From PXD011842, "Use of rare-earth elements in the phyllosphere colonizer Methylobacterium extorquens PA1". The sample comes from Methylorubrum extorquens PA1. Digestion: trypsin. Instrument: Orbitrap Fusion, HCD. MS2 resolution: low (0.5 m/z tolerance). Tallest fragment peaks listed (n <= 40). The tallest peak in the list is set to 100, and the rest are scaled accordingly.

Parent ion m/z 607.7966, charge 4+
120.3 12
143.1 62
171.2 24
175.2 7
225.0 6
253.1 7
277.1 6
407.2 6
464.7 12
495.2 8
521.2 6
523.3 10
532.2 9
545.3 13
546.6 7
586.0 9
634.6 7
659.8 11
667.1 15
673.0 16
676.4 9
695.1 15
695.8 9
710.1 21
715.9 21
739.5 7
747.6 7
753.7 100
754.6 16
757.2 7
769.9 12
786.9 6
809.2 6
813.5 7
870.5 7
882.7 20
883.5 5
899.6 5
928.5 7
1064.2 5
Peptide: AVIEDHFDIAFELDHMLQER
Estimated probability: 99%
Precursor mass error: +1.8 ppm | Bond coverage: 14 of 19 | Source protein: UTP--glucose-1-phosphate uridylyltransferase (galU, A0A2N9AP30) | Taxon: Methylorubrum extorquens
Marked peaks:
* 753.7 = y18³⁺
* 143.1 = a2
* 171.2 = b2
* 715.9 = y17³⁺
* 882.7 = y14²⁺
* 673.0 = y16³⁺
* 695.1 = y11²⁺
* 545.3 = y4
* 464.7 = y7²⁺ or b8²⁺
* 120.3 = imm F
* 659.8 = y10²⁺
* 676.4 = y5
* 586.0 = y9²⁺
* 813.5 = y6
* 634.6 = y15³⁺
* 928.5 = y7
* 175.2 = y1
* 809.2 = y13²⁺
* 1064.2 = y17-H2O²⁺